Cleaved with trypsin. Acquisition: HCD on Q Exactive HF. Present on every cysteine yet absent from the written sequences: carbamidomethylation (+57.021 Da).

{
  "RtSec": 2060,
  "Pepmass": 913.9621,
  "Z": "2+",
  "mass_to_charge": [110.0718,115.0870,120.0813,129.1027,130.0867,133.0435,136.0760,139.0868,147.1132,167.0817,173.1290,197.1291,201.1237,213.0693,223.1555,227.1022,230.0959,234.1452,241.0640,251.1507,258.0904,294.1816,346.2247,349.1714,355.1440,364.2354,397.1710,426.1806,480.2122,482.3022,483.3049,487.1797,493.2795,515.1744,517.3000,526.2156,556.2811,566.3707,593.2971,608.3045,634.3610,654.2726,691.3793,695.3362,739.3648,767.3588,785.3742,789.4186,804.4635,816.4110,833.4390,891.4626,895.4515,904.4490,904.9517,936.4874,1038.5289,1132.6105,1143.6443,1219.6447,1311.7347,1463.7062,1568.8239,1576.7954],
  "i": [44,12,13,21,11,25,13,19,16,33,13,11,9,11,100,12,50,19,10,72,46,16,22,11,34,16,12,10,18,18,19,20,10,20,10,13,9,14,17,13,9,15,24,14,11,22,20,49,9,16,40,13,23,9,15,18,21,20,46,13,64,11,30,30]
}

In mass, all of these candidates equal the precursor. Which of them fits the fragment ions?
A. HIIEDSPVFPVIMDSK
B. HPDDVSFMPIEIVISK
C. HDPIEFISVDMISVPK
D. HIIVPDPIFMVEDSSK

Choice A, HIIEDSPVFPVIMDSK. Ion types: b and y; matched: 18 for A, 2 for B, 3 for C and 6 for D.

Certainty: very likely, 90%
Fragment annotation:
* 110.0718 = immonium H
* 120.0813 = immonium F
* 129.1027 = y1-H2O
* 130.0867 = y1-NH3
* 147.1132 = y1
* 197.1291 = int PV
* 223.1555 = a2
* 234.1452 = y2
* 251.1507 = b2
* 346.2247 = b3-H2O
* 349.1714 = y3
* 364.2354 = b3
* 480.2122 = y4
* 493.2795 = b4
* 556.2811 = int PVIMD
* 593.2971 = y5
* 608.3045 = b5
* 695.3362 = b6
* 789.4186 = y7
* 891.4626 = b8
* 936.4874 = y8
* 1038.5289 = b9
* 1132.6105 = y10
* 1219.6447 = y11
* 1463.7062 = y13
* 1576.7954 = y14